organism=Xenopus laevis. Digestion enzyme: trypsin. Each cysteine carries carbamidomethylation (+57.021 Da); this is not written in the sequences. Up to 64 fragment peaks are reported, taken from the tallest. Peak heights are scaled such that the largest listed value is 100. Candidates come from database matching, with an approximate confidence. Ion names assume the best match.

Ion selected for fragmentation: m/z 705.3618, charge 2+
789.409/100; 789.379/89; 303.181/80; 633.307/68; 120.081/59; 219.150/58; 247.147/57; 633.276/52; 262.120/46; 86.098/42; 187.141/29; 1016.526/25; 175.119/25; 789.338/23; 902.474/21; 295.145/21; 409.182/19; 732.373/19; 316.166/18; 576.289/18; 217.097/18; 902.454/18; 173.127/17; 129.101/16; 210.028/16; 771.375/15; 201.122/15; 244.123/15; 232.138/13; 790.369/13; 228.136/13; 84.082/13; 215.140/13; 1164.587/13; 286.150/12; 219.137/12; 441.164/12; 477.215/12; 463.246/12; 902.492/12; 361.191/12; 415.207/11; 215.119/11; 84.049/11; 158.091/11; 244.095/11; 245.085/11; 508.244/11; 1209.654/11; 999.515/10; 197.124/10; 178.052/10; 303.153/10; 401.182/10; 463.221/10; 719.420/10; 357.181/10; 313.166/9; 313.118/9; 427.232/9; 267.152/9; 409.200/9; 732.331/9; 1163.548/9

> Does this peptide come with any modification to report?
Modifications to report: none.

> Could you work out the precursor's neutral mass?
Neutral mass = 2 × (m/z − 1.00728) = 1408.709 Da.

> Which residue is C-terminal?
It is arginine (R).

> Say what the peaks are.
86.098	immonium L/I
120.081	immonium F
158.091	y1-NH3
175.119	y1
215.119	y2-NH3
219.150	a2
228.136	int(NI)
232.138	y2
244.095	int(DAG)
247.147	b2
262.120	int(FN)
267.152	int(FF-CO)
286.150	y3-NH3
295.145	int(FF)
303.181	y3
401.182	y4-NH3
508.244	b4
576.289	y6
633.307	y7
732.373	y8
771.375	y9-H2O
789.379	y9
790.369	y9 isotope
902.474	y10
999.515	y11-NH3
1016.526	y11
1163.548	y12

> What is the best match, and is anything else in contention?
VFFNIGVGGTDAGR
Probability correct: 90%

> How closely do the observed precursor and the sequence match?
Using the theoretical m/z of 705.3622, one obtains an error of -0.6 ppm.

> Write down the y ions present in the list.
y1, y2, y3, y6, y7, y8, y9, y10, y11 and y12.